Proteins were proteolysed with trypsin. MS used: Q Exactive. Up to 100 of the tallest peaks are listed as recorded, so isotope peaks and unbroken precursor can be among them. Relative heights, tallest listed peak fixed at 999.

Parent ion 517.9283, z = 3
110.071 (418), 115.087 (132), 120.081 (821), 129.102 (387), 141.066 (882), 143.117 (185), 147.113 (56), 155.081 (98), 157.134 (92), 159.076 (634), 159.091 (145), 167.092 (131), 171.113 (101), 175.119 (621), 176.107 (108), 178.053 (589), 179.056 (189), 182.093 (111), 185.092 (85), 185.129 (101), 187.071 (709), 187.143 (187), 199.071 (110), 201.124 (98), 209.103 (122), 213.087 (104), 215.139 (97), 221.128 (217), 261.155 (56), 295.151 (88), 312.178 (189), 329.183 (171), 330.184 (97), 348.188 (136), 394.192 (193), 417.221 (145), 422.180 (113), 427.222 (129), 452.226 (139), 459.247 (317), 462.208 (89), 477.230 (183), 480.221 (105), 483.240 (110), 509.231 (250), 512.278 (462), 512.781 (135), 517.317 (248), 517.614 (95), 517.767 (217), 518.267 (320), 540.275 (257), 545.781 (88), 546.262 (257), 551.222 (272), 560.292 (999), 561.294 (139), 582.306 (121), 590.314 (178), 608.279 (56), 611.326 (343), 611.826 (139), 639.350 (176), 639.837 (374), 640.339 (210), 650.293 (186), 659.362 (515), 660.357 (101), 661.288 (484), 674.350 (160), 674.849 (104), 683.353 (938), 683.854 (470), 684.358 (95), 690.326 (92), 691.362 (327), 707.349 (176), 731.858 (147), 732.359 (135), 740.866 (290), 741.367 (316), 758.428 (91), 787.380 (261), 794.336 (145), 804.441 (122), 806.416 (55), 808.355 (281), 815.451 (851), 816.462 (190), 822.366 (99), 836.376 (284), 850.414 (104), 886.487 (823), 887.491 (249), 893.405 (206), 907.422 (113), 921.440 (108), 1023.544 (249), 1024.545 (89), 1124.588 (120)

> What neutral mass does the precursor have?
It comes to 1550.763 Da, via (m/z − 1.00728) × 3.

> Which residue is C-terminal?
The residue is arginine (R).

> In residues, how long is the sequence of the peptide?
The peptide is 15 residues long.

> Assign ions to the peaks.
y1 at 175.119; y2 at 312.178; y3 at 459.247; y4 at 560.292; y5 at 659.362; y6 at 758.428; y7 at 815.451; y8 at 886.487; y9 at 1023.544; y9²⁺ at 512.278; y10 at 1124.588; y11²⁺ at 611.326; y12²⁺ at 639.837; y13²⁺ at 683.353; y14²⁺ at 740.866; b2 at 187.071; b9 at 794.336; b10 at 893.405; y2-NH3 at 295.151; y13-H2O²⁺ at 674.350; y14-H2O²⁺ at 731.858; a2 at 159.076; internal-GP at 155.081; internal-VT at 201.124; internal-HA at 209.103; imm(H) at 110.071; imm(F) at 120.081; y9²⁺ isotope at 512.781; y4 isotope at 561.294; y11²⁺ isotope at 611.826; y12²⁺ isotope at 640.339; y13-H2O²⁺ isotope at 674.849; y13²⁺ isotope at 683.854; y13²⁺ 2nd isotope at 684.358; y14-H2O²⁺ isotope at 732.359; y14²⁺ isotope at 741.367; y7 isotope at 816.462; y8 isotope at 887.491; y9 isotope at 1024.545

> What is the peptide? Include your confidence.
  ADSGPTHAGVVTFHR (confidence 99%)
Probably mixed in: ETITLESGGK (2+, m/z 517.77): y1 at 147.113; y3 at 261.155; y4 at 348.188; y5 at 477.230; y6 at 590.314; y7 at 691.362; y8 at 804.441